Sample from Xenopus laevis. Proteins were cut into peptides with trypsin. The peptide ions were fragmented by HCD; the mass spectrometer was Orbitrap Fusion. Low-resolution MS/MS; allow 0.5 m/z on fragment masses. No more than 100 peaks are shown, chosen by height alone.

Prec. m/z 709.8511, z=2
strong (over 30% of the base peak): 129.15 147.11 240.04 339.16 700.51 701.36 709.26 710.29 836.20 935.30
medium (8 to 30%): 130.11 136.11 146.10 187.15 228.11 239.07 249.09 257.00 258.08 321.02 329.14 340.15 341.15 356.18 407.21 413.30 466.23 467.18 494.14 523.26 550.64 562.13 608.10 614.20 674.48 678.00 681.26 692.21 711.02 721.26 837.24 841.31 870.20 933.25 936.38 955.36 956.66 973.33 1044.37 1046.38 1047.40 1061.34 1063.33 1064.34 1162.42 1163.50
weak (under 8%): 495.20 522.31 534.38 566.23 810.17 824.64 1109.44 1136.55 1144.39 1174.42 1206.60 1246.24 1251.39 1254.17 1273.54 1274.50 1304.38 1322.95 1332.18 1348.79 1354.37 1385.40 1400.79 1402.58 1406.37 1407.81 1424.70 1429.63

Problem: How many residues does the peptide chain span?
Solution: Residues: 12.

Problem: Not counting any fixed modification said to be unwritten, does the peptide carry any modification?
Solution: No modifications to list.

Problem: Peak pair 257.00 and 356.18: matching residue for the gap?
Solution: It works out to 99.18, which fits valine (V) (residue mass 99.07).

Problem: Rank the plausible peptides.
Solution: QQVQVDLNSMEK
Confidence in the match: 99%

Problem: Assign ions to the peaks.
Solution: b2-NH3+ 240.04, y8+ 935.30, p-H2O++ 700.51, y7+ 836.20, y1+ 147.11, y10+ 1162.42, y9+ 1063.33, b2+ 257.00, b2-H2O+ 239.07, y5+ 608.10, y8+ M+1 936.38, y7+ M+1 837.24, y10+ M+1 1163.50, y6+ 721.26, b4-NH3+ 467.18, y4+ 494.14, b6-NH3+ 681.26, b3+ 356.18, y9-H2O++ 523.26, y9+ M+1 1064.34, b4-H2O+ 466.23, b5-NH3+ 566.23, y10-H2O+ 1144.39, y11-NH3+ 1273.54, y11-NH3+ M+1 1274.50